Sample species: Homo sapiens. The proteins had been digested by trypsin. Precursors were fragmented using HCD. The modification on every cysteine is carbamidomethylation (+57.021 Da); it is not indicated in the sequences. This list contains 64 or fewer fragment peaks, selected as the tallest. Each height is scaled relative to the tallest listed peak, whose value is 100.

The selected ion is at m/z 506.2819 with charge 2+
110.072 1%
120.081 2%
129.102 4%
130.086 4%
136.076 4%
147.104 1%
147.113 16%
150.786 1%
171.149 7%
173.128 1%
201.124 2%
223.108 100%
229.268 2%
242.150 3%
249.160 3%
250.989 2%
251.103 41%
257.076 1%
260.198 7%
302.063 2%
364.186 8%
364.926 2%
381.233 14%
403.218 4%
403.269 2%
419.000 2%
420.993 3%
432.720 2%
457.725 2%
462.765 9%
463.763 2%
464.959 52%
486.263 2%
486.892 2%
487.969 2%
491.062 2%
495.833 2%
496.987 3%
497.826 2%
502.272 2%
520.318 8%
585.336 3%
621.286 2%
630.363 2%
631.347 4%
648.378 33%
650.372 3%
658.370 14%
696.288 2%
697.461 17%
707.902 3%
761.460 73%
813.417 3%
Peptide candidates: {"SYLQM[Oxidation]LLK": "99%"}
PTMs: oxidation on M5 | Formula: C46H78N10O13S | Calculated mass: 1010.5471 Da | Matched intensity: 71% | Bonds covered: 6 of 7 | Observed mass: 1010.549 Da | Order not fixed by the main ion series: M5-L6
Explained peaks: 223.108 is a2; 761.460 is y6; 251.103 is b2; 648.378 is y5; 697.461 is y6-CH4SO; 147.113 is y1; 381.233 is y6²⁺; 462.765 is y7²⁺; 520.318 is y4; 364.186 is b3; 260.198 is y2; 130.086 is y1-NH3; 129.102 is y1-H2O; 631.347 is y5-NH3; 136.076 is immonium Y; 242.150 is LQ internal; 502.272 is LQM[Oxidation]L internal